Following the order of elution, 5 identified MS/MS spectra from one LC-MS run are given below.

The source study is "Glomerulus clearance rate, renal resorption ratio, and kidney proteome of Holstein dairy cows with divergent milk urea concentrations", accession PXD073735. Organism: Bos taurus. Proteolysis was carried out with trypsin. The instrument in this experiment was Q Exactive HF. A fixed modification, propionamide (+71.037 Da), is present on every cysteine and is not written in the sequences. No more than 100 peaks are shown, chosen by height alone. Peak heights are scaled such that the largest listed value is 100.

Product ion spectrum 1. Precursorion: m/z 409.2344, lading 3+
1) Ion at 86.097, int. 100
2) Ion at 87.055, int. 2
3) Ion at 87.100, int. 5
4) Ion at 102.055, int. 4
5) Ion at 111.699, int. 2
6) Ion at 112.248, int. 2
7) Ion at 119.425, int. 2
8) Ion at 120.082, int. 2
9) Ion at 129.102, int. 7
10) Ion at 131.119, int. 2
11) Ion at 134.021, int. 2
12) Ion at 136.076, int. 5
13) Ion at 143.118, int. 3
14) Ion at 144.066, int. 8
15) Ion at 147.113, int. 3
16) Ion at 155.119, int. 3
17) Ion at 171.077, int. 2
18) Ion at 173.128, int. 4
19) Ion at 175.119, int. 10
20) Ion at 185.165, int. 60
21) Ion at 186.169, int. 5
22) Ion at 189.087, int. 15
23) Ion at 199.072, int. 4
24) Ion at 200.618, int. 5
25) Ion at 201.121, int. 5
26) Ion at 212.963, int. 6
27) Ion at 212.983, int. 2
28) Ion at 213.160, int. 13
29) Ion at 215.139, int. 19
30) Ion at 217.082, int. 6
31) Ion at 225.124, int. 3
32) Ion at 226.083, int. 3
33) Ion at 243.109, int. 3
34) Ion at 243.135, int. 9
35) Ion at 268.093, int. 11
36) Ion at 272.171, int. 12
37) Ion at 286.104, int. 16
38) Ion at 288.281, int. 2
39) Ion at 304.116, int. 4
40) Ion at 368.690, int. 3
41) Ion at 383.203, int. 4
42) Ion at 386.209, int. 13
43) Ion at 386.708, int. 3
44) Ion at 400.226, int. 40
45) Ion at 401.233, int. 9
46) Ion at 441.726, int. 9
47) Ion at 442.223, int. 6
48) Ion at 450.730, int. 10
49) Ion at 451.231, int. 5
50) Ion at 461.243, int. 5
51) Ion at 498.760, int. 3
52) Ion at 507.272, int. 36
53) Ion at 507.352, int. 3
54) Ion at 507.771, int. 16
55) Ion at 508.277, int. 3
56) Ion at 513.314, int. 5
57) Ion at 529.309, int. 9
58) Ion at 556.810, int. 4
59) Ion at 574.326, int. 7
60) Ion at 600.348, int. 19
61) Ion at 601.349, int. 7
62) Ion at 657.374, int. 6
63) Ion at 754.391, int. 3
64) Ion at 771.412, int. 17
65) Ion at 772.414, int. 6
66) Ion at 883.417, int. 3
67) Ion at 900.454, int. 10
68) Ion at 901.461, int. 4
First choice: LVIENQEKPR 99%
Interpreted peaks: 86.10 immonium L/I | 185.17 a2 | 507.27 y8++ | 215.14 int. IE-CO | 771.41 y6 | 507.77 y8++ isotope | 386.21 y6++ | 213.16 b2 | 272.17 y2 | 450.73 y7++ | 900.45 y7 | 175.12 y1 | 441.73 y7-H2O++ | 243.14 int. IE | 529.31 y4 | 442.22 y7-H2O++ isotope | 772.41 y6 isotope | 657.37 y5 | 87.10 immonium L/I isotope | 186.17 a2 isotope | 451.23 y7++ isotope | 901.46 y7 isotope | 556.81 y9++ | 102.06 immonium E | 225.12 int. IE-H2O | 754.39 y6-NH3 | 243.11 int. NQ | 498.76 y8-NH3++ | 386.71 y6++ isotope | 508.28 y8++ 2nd isotope | 87.06 immonium N

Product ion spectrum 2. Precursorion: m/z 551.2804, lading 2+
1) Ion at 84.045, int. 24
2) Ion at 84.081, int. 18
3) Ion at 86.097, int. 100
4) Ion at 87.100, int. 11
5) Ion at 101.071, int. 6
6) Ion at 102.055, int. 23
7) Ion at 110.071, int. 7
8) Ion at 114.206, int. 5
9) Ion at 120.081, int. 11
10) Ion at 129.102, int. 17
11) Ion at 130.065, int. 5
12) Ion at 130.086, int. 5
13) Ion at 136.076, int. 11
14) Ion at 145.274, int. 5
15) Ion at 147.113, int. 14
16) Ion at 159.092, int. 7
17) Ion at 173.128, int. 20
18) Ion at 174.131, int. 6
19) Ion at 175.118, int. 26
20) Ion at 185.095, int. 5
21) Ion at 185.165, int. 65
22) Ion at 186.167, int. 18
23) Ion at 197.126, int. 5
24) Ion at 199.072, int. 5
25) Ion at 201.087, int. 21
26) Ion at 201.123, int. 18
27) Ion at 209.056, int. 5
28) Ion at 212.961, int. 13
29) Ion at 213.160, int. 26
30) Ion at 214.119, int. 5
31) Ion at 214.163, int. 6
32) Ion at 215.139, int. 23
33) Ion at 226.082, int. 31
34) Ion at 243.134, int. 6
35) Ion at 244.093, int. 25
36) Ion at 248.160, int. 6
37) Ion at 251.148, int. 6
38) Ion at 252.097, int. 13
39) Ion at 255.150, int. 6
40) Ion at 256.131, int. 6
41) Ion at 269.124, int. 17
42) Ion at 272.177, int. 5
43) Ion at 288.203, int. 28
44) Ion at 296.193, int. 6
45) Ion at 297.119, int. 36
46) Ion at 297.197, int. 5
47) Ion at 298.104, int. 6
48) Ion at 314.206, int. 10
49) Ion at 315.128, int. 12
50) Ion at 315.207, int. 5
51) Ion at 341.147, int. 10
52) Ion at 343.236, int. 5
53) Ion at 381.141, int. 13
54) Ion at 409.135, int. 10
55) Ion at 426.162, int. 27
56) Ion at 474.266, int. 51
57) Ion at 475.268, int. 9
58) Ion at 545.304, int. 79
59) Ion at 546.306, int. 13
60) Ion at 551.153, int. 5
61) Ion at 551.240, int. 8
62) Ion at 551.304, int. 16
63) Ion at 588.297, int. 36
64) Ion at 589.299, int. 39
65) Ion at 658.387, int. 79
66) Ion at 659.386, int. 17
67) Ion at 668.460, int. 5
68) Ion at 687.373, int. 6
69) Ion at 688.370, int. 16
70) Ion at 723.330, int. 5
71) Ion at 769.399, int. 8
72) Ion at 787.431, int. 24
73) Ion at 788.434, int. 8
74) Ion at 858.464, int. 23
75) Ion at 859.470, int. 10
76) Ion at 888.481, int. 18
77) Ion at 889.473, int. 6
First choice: ENAELAGELR 99%
Interpreted peaks: 86.10 immonium L/I | 658.39 y6 | 545.30 y5 | 474.27 y4 | 297.12 b3-H2O | 226.08 b2-H2O | 288.20 y2 | 426.16 b4-H2O | 175.12 y1 | 244.09 b2 | 84.05 immonium E-H2O | 787.43 y7 | 102.06 a1 | 858.46 y8 | 215.14 int. EL-CO | 201.09 int. AE | 659.39 y6 isotope | 546.31 y5 isotope | 315.13 b3 | 87.10 immonium L/I isotope | 859.47 y8 isotope | 475.27 y4 isotope | 788.43 y7 isotope | 298.10 b3-NH3 | 243.13 int. EL

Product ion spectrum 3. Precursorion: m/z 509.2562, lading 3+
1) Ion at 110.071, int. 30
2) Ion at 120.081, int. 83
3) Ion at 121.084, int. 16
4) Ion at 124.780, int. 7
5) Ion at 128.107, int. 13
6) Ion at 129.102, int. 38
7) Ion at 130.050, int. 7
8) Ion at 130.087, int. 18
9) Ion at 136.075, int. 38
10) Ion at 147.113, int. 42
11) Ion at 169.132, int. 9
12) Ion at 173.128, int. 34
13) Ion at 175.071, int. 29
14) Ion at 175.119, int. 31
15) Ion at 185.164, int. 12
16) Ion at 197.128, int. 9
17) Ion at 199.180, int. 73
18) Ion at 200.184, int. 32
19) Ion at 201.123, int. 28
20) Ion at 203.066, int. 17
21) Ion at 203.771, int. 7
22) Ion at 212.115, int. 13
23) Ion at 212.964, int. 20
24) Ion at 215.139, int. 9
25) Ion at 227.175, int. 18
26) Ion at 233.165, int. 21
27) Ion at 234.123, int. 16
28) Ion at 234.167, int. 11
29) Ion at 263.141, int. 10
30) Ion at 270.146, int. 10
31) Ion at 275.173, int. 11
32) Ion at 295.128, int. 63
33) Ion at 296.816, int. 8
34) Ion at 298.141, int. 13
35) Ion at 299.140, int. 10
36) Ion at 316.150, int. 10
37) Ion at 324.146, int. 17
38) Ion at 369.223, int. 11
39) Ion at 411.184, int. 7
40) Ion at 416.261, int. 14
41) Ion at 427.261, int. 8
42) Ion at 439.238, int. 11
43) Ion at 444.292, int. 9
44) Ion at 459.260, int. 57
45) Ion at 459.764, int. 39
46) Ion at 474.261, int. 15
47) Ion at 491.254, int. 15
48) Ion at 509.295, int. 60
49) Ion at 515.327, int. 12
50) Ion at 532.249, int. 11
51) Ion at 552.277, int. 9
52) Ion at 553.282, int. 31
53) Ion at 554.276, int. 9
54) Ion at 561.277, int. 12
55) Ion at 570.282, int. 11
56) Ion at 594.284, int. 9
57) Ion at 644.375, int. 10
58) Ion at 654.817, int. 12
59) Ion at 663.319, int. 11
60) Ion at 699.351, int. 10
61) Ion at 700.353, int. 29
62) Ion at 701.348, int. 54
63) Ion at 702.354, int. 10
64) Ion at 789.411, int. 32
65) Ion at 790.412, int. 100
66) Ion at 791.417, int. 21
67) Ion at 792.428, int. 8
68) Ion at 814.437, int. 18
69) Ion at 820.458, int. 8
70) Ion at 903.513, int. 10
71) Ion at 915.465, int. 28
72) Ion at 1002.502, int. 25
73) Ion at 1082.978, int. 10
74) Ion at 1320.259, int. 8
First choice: VTWHSPCEVLQR 99%
Interpreted peaks: 173.13 a2 | 175.12 y1 | 110.07 immonium H | 201.12 b2 | 915.47 y7 | 1002.50 y8 | 416.26 y3 | 561.28 y9-H2O++ | 654.82 y10-NH3++ | 515.33 y4 | 570.28 y9++ | 663.32 y10++ | 644.38 y5

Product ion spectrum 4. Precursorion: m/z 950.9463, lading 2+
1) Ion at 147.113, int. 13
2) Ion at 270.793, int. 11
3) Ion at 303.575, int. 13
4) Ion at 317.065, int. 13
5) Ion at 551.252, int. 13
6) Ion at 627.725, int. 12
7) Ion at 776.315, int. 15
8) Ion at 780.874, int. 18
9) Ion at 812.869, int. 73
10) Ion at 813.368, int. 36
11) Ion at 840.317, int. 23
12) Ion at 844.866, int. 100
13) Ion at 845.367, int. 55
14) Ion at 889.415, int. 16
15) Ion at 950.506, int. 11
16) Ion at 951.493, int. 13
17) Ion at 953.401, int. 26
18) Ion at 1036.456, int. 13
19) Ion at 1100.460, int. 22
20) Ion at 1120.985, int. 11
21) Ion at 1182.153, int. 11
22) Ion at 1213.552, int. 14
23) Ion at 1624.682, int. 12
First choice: VLPGSSM[+15.9949]LFLCDM[+15.9949]QEK 90%
Interpreted peaks: 844.87 y14++ | 812.87 y14-CH4SO++ | 845.37 y14++ isotope | 813.37 y14-CH4SO++ isotope | 953.40 y7 | 840.32 y6 | 1100.46 y8 | 776.32 y6-CH4SO | 1213.55 y9 | 147.11 y1 | 551.25 y4

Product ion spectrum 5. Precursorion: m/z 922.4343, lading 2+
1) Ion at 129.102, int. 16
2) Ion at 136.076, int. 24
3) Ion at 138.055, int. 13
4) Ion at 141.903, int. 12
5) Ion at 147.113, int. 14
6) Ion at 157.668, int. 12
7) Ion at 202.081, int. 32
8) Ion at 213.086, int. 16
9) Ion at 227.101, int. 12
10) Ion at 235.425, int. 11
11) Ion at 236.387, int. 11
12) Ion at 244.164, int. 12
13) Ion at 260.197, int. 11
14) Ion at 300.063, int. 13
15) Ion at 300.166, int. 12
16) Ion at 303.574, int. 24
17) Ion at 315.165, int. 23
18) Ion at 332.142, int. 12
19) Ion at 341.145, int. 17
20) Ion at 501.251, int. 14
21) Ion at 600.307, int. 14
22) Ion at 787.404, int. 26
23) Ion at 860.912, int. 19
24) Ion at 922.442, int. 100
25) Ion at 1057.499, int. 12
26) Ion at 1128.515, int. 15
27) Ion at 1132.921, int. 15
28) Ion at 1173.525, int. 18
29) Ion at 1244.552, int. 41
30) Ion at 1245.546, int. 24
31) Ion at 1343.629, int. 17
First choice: SNIWVAGDAACFYDIK 90%
Interpreted peaks: 922.44 parent++ | 1244.55 y11 | 202.08 b2 | 1245.55 y11 isotope | 136.08 immonium Y | 315.17 b3 | 1173.53 y10 | 1343.63 y12 | 129.10 y1-H2O | 147.11 y1 | 600.31 b5 | 501.25 b4 | 260.20 y2